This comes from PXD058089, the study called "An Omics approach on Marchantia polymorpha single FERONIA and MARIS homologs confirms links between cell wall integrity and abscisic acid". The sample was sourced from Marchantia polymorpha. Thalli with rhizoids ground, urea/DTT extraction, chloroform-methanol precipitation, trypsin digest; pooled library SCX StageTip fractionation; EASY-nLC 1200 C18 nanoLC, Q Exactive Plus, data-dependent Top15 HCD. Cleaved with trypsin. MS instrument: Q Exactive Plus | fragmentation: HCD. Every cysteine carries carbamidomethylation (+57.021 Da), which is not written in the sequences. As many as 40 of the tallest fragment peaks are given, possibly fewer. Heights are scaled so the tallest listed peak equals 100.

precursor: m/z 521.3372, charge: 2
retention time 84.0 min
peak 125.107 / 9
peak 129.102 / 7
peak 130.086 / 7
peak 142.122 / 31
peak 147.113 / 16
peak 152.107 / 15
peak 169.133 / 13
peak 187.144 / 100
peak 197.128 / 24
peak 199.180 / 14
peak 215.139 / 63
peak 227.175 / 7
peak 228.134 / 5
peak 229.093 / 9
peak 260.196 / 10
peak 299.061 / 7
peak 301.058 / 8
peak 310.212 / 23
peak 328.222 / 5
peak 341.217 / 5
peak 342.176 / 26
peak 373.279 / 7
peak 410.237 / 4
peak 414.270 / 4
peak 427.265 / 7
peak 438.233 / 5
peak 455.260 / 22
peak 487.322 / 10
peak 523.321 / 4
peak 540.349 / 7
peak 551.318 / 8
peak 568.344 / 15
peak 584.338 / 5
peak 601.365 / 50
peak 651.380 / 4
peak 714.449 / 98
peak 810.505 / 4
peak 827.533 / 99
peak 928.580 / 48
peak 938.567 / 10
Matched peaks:
147.113	y1+
260.196	y2+
373.279	y3+
487.322	y4+
601.365	y5+
714.449	y6+
827.533	y7+
414.270	y7++
928.580	y8+
215.139	b2+
328.222	b3+
129.102	y1-H2O+
130.086	y1-NH3+
584.338	y5-NH3+
810.505	y7-NH3+
197.128	b2-H2O+
310.212	b3-H2O+
651.380	b6-H2O+
187.144	a2+
199.180	int(IL-CO)
227.175	int(IL)
228.134	int(LN)
229.093	int(NN)
341.217	int(ILN)
342.176	int(LNN)
455.260	int(ILNN)
Best candidate: LTILNNLLK
Reliability: secure
Mods: none | Monoisotopic mass: 1040.6594 Da